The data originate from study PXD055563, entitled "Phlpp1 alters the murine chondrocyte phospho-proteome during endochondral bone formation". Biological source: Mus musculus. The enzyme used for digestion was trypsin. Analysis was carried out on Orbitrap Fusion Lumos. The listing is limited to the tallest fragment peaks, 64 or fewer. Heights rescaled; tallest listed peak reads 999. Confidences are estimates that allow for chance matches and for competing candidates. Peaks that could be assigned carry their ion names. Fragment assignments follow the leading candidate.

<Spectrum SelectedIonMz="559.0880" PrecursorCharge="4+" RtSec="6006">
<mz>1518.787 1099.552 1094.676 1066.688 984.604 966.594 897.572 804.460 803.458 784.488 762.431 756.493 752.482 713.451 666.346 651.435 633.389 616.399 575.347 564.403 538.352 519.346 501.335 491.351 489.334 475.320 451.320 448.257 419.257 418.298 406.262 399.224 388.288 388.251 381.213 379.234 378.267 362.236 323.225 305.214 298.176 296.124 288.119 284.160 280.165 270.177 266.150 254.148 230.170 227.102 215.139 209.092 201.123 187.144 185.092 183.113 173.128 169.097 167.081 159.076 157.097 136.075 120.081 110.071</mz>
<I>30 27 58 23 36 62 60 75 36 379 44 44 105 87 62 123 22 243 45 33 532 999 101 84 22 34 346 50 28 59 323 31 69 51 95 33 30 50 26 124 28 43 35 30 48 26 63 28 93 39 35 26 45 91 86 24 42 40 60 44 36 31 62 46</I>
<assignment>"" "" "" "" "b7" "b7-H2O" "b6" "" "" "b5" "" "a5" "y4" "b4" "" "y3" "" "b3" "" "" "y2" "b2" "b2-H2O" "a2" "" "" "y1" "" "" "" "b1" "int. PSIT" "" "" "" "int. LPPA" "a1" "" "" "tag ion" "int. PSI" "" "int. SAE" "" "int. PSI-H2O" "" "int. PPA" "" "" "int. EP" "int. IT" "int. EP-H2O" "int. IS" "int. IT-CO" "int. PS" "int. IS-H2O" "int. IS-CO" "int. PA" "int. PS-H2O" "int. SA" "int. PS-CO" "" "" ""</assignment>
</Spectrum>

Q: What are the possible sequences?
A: [TMTpro]-TLPPAISAEPSITLSK[TMTpro] (very strong, 99%)

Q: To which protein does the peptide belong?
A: Protein LYRIC (Mtdh, Q80WJ7), residues 508 to 523.